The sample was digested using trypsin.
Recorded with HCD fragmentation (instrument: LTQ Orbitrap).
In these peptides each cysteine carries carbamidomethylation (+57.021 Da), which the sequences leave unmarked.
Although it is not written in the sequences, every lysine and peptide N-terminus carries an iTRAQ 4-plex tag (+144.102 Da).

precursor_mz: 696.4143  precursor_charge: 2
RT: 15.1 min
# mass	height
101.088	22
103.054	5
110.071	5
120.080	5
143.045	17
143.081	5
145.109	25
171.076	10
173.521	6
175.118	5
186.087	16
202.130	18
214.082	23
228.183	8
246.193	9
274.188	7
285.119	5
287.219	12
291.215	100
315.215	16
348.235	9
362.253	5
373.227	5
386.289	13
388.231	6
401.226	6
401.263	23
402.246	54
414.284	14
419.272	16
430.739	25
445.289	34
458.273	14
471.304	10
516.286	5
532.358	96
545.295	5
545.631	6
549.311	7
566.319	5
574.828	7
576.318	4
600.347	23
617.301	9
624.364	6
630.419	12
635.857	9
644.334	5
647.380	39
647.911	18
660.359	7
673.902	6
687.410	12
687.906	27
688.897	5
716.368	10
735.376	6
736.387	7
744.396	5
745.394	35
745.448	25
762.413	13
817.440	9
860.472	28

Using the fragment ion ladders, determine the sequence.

A neutral mass of 1390.814 Da follows from the precursor at m/z 696.4143 with charge 2+.

y series, C-terminal end first, starting from the mass of water plus a proton (19.018):
y1 291.215: +272.197 = K(+144.10)
y2 419.272: +128.057 = Q
y3 532.358: +113.086 = L/I
y4 647.380: +115.022 = D
y5 762.413: +115.033 = D
Difference between MH+ and the last y ion: 629.41 = an unresolved gap

The b-ion series, read from the N-terminus, with a start of 1.007 (one proton):
b 630.419: +629.412 = an unresolved gap
b 745.448: +115.029 = D
b 860.472: +115.024 = D
Interval from the last b ion to the full peptide (MH+ less H2O): 513.34 = an unresolved gap

These steps get as far as (629.412 Da)DDLQK, leaving the gaps open. L = Leu or Ile.

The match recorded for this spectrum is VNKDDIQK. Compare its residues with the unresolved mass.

Gap 629.412 -> [+144.1021]-VNK[+144.1021] (629.410)
The peptide's calculated mass is 1390.815 Da.

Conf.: 99%
Peak identities:
m/z 145.109: tag ion
m/z 274.188: y(1)-NH3
m/z 291.215: y(1)
m/z 373.227: b(4) 2+
m/z 388.231: int(KD)
m/z 401.263: y(2)-H2O
m/z 402.246: y(2)-NH3
m/z 419.272: y(2)
m/z 430.739: b(5) 2+
m/z 532.358: y(3)
m/z 566.319: y(7)-NH3 2+
m/z 574.828: y(7) 2+
m/z 617.301: int(NKDD)
m/z 630.419: b(3)
m/z 647.380: y(4)
m/z 687.410: p-H2O 2+
m/z 687.906: p-NH3 2+
m/z 744.396: y(5)-H2O
m/z 745.394: y(5)-NH3
m/z 745.448: b(4)
m/z 762.413: y(5)
m/z 860.472: b(5)